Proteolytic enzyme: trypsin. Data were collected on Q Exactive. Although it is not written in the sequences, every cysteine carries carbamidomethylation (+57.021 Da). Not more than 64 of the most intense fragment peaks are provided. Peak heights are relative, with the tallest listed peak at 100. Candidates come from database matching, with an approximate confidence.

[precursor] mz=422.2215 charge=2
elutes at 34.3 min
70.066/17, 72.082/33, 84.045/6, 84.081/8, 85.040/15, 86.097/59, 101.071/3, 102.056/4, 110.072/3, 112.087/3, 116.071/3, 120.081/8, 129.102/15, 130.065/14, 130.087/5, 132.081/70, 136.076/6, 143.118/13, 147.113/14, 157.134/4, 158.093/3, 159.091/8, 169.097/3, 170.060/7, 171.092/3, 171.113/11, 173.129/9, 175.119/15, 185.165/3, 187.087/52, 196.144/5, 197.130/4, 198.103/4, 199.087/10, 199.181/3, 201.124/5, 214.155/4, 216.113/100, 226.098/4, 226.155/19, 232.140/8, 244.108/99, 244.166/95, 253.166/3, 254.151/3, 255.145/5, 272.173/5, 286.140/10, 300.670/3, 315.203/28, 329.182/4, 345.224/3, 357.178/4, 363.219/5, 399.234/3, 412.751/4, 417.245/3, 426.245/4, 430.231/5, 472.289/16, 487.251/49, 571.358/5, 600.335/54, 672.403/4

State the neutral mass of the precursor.
A neutral mass of 842.428 Da follows from (m/z − 1.00728) × 2.

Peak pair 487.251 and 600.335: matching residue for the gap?
The two peaks differ by 113.084; this matches leucine or isoleucine (L/I), residue mass 113.084.

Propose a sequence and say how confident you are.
{"GWLGDAPK": "confident"}

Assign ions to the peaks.
a2 (216.113), b2 (244.108), y2 (244.166), immonium L/I (86.097), y6 (600.335), y5 (487.251), y3 (315.203), y2-H2O (226.155), immonium P (70.066), y1-H2O (129.102), y1 (147.113), internal LG-CO (143.118), internal LG (171.113), internal LGD (286.140), immonium K-NH3 (84.081), immonium W (159.091), y1-NH3 (130.087), y4 (430.231), b2-H2O (226.098), internal LGDA (357.178), internal AP (169.097), y6++ (300.670)